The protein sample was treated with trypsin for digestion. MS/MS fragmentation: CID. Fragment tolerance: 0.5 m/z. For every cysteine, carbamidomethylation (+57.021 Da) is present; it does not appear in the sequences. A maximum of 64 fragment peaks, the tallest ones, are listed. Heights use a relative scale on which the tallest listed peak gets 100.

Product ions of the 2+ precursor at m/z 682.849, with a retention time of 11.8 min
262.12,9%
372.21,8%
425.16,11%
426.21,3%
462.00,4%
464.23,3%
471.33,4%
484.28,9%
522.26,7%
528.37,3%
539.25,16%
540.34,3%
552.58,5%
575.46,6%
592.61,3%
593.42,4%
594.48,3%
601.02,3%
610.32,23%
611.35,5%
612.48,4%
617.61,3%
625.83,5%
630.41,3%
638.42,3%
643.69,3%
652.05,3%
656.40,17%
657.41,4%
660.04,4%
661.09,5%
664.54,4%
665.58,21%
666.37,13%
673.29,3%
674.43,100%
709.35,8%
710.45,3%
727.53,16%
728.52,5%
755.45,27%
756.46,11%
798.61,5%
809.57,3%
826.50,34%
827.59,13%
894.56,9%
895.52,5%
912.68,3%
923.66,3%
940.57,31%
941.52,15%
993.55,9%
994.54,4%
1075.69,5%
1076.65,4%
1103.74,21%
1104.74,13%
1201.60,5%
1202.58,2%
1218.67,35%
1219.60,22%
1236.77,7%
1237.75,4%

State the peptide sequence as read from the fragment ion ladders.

A precursor at m/z 682.849 with charge 2+ means a neutral mass of 1363.683 Da.

From the C-terminus, the y series, with water plus one proton (19.018) as its origin:
y2 262.12: +243.10 = a gap that may be D + K/Q, or E + N, or G + W, or R + S (this step gives no order)
y3 425.16: +163.04 = Y
y4 539.25: +114.09 = N
y5 610.32: +71.07 = A
y6 709.35: +99.03 = V
y8 894.56: +185.21 = a gap that may be A + N, or G + K/Q (this step gives no order)
y9 993.55: +98.99 = V
Whole peptide (MH+) minus the last y ion: 371.14 = an open gap

Starting from a proton (1.007), the b series reads from the N-terminus:
b? 372.21: +371.20 = an open gap
b? 471.33: +99.12 = V
b? 528.37: +57.04 = G
b? 656.40: +128.03 = K/Q
b? 755.45: +99.05 = V
b? 826.50: +71.05 = A
b? 940.57: +114.07 = N
b? 1103.74: +163.17 = Y
b? 1218.67: +114.93 = D
Gap between the last b ion and the whole peptide (MH+, less water): 128.01 = K/Q

Result: (371.20 Da)VG(K/Q)VANYD(K/Q), incomplete where a mass is shown.

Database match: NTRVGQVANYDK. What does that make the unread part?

371.20: NTR, 371.192 by calculation
Peptide mass: 1363.684 Da (calculated).

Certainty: almost certain, 99%
Fragment annotation:
262.12: y2+
425.16: y3+
539.25: y4+
610.32: y5+
709.35: y6+
894.56: y8+
993.55: y9+
575.46: y10++
625.83: y11++
372.21: b3+
471.33: b4+
528.37: b5+
656.40: b6+
755.45: b7+
826.50: b8+
940.57: b9+
1103.74: b10+
1218.67: b11+
522.26: y4-NH3+
638.42: b6-H2O+
1201.60: b11-NH3+
1075.69: a10+
426.21: y3+ iso1
540.34: y4+ iso1
611.35: y5+ iso1
657.41: b6+ iso1
710.45: y6+ iso1
756.46: b7+ iso1
827.59: b8+ iso1
895.52: y8+ iso1
941.52: b9+ iso1
994.54: y9+ iso1
1104.74: b10+ iso1
1202.58: b11-NH3+ iso1
1219.60: b11+ iso1